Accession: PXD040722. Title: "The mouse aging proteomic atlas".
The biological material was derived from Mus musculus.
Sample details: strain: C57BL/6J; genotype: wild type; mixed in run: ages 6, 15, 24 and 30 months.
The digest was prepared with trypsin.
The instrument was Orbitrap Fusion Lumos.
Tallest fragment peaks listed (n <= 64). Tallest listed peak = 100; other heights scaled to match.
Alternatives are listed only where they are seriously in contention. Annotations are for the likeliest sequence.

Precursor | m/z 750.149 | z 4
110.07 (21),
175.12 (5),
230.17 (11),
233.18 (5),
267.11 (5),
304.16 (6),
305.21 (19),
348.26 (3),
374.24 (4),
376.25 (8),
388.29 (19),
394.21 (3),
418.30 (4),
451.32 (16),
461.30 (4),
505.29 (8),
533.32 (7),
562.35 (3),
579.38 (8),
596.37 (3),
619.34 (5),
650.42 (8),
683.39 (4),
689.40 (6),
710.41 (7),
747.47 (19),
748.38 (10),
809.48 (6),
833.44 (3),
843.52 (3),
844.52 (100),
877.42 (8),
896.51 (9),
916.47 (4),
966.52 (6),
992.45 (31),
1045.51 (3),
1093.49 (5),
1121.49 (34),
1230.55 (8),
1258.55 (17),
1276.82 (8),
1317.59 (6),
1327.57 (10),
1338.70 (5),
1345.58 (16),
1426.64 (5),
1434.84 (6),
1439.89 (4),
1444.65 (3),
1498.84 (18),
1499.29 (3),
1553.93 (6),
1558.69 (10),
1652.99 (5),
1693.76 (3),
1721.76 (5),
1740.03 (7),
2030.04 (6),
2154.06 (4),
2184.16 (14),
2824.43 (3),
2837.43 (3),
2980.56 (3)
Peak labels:
* 844.52 = y(5)
* 1121.49 = b(7)
* 992.45 = b(6)
* 110.07 = imm H
* 305.21 = whole tag
* 747.47 = y(4)
* 1258.55 = b(8)
* 1345.58 = b(9)
* 451.32 = y(1)
* 748.38 = b(4)
* 1558.69 = b(11)
* 1327.57 = b(9)-H2O
* 650.42 = y(3)
* 376.25 = b(1)
* 1276.82 = y(6)
* 505.29 = b(2)
* 1230.55 = a(8)
* 579.38 = y(2)
* 877.42 = b(5)
* 710.41 = int. NYK[TMTpro]
* 1740.03 = y(10)
* 1553.93 = y(8)
* 809.48 = int. VNYK[TMTpro]
* 1317.59 = a(9)
* 1426.64 = b(10)-H2O
* 1093.49 = a(7)
* 1721.76 = b(12)
* 619.34 = b(3)
* 267.11 = int. EH
* 1652.99 = y(9)
* 1439.89 = y(7)
* 2154.06 = b(13)
* 374.24 = y(4)++
* 1444.65 = b(10)
* 596.37 = int. YK[TMTpro]
* 562.35 = y(2)-NH3
* 394.21 = int. PPAQ
* 1499.29 = parent++
* 1693.76 = a(12)
* 348.26 = a(1)
Likeliest peptide: [TMTpro]-AENEEDEHSVNYK[TMTpro]PPAQK[TMTpro] (near certain, 99%)
Mods: a TMTpro tag on the N-terminus, a TMTpro tag on K13 and a TMTpro tag on K18 | Formula: C112[13C]21H208N28[15N]6O43 | Calculated mass: 2996.5661 Da | Bond coverage: 17 of 17 | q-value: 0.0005 | Protein match: Rho GDP-dissociation inhibitor 1 (Arhgdia, Q99PT1) | Location: 16-33 | Taxon: Mus musculus | Precursor neutral mass: 2996.567 Da | Specificity: one end was not made by the enzyme